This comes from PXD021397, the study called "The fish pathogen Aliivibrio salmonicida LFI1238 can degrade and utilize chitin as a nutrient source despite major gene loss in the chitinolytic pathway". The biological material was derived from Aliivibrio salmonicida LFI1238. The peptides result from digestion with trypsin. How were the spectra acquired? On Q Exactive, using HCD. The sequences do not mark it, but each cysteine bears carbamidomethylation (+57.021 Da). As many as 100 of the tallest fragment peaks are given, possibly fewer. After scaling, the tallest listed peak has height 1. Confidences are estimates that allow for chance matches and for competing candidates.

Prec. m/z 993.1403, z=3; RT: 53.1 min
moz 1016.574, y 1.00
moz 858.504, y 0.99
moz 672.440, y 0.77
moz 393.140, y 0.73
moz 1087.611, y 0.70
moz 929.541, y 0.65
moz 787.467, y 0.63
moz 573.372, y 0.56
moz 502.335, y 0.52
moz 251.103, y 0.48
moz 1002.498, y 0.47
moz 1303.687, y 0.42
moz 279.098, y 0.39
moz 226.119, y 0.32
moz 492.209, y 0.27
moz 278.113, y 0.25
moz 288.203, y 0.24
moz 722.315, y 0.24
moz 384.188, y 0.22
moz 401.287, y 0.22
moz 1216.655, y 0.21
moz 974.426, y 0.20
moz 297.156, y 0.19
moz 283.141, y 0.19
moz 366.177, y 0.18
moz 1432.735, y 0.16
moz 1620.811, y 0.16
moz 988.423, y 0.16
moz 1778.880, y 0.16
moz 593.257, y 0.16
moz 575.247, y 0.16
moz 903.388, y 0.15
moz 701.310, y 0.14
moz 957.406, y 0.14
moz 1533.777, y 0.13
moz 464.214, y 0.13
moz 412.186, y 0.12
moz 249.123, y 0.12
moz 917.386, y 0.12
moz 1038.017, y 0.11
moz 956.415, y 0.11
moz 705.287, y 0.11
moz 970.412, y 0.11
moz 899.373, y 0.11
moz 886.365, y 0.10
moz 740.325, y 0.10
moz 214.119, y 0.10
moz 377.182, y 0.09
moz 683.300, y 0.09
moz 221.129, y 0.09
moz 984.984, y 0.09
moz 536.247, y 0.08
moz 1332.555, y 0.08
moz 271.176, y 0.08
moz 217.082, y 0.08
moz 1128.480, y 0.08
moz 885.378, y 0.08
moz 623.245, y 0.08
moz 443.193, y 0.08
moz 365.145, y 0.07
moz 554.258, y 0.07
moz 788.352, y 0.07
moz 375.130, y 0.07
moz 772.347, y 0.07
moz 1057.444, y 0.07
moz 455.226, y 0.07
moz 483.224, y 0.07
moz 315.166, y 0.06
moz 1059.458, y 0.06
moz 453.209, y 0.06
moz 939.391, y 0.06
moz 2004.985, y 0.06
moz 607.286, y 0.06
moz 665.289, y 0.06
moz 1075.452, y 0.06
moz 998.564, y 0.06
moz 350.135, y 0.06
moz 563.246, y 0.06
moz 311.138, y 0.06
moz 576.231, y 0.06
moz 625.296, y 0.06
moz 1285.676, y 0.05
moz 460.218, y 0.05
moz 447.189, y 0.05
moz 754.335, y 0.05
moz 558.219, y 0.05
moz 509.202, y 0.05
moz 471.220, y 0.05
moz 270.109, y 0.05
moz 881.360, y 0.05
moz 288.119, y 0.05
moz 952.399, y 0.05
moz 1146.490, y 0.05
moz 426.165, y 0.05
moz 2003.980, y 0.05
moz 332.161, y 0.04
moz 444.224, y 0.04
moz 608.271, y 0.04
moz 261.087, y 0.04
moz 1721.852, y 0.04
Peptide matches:
1) DYNVTFYAPQGTSTESEASAADVATIIR 99%
Modified residues: none
Molecular formula: C129H197N33O48
Calculated monoisotopic mass: 2976.3989 Da
Cleavages seen: 24 of 27
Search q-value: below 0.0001
Protein match: Periplasmic solute binding protein (VSAL_I1972, B6EH75)
Residues whose order the peaks leave open: D1-Y2, P9-Q10, I27-R28
Ions assigned: 288.203 y(2), 401.287 y(3), 502.335 y(4), 573.372 y(5), 672.440 y(6), 787.467 y(7), 858.504 y(8), 929.541 y(9), 1016.574 y(10), 1087.611 y(11), 1216.655 y(12), 1303.687 y(13), 1432.735 y(14), 1533.777 y(15), 1620.811 y(16), 1721.852 y(17), 1778.880 y(18), 2003.980 y(20), 1002.498 y(20)²⁺, 1038.017 y(21)²⁺, 279.098 b(2), 393.140 b(3), 492.209 b(4), 593.257 b(5), 740.325 b(6), 903.388 b(7), 974.426 b(8), 271.176 y(2)-NH3, 998.564 y(10)-H2O, 1285.676 y(13)-H2O, 261.087 b(2)-H2O, 375.130 b(3)-H2O, 575.247 b(5)-H2O, 576.231 b(5)-NH3, 722.315 b(6)-H2O, 885.378 b(7)-H2O, 886.365 b(7)-NH3, 956.415 b(8)-H2O, 957.406 b(8)-NH3, 251.103 a(2), 365.145 a(3), 464.214 a(4), 214.119 NV internal, 217.082 ES internal, 221.129 TF-CO internal, 226.119 PQ internal, 249.123 TF internal, 270.109 SEA-H2O internal, 278.113 YN internal, 283.141 PQG internal, 288.119 SEA internal, 297.156 APQ internal, 311.138 FY internal, 315.166 NVT internal, 332.161 YAP internal, 377.182 YNV internal, 384.188 PQGT internal, 412.186 TFY internal, 460.218 YAPQ internal, 471.220 PQGTS internal, 483.224 TFYA internal, 2004.985 y(20)+i